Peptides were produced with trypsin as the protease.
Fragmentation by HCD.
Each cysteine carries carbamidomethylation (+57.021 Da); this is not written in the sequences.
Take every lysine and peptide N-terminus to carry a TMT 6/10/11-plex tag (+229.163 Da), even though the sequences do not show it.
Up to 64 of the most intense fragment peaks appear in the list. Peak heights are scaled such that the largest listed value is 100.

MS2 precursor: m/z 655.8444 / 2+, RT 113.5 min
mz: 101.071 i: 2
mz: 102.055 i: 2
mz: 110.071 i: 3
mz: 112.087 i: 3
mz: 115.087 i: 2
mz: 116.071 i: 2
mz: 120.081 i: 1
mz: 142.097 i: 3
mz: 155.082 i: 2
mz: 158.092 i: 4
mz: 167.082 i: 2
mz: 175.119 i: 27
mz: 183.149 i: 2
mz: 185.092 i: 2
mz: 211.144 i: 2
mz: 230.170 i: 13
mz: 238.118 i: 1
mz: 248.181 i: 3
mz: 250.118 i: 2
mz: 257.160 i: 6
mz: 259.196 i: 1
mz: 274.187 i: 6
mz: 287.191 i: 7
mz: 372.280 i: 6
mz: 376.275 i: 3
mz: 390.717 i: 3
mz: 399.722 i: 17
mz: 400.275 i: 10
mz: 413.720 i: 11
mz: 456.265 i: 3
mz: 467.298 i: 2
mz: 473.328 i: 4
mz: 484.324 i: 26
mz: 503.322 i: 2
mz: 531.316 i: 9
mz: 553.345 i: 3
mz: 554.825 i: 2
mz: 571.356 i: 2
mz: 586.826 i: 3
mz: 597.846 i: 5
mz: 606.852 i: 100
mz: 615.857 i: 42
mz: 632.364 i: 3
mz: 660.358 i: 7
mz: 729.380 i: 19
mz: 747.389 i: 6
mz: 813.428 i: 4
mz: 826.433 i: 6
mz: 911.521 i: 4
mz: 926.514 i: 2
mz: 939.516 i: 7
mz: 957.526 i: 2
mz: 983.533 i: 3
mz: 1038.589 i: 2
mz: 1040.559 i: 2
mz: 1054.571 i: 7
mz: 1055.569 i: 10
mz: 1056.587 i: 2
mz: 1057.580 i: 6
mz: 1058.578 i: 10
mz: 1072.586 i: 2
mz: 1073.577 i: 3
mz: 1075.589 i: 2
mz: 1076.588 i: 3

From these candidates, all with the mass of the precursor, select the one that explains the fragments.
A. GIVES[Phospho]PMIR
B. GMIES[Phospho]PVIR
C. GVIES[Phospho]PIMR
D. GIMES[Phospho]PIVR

D, that is, GIMES[Phospho]PIVR. Per candidate, the matched b and y ions number 3 for A, 5 for B, 2 for C and 7 for D.

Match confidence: 99%
Peak labels:
* 102.055 = imm E
* 112.087 = imm R-NH3
* 158.092 = y1-NH3+
* 175.119 = y1+
* 183.149 = internal PI-CO
* 211.144 = internal PI
* 230.170 = intact tag
* 257.160 = y2-NH3+
* 259.196 = a1+
* 274.187 = y2+
* 287.191 = b1+
* 372.280 = a2+
* 400.275 = b2+
* 467.298 = y4-NH3+
* 484.324 = y4+
* 503.322 = a3+
* 531.316 = b3+
* 553.345 = y5-H3PO4+
* 606.852 = precursor-H3PO4++
* 632.364 = a4+
* 660.358 = b4+
* 729.380 = b5-H3PO4+
* 813.428 = y7-H3PO4+
* 826.433 = b6-H3PO4+
* 926.514 = y8-H3PO4+
* 939.516 = b7-H3PO4+
* 1038.589 = b8-H3PO4+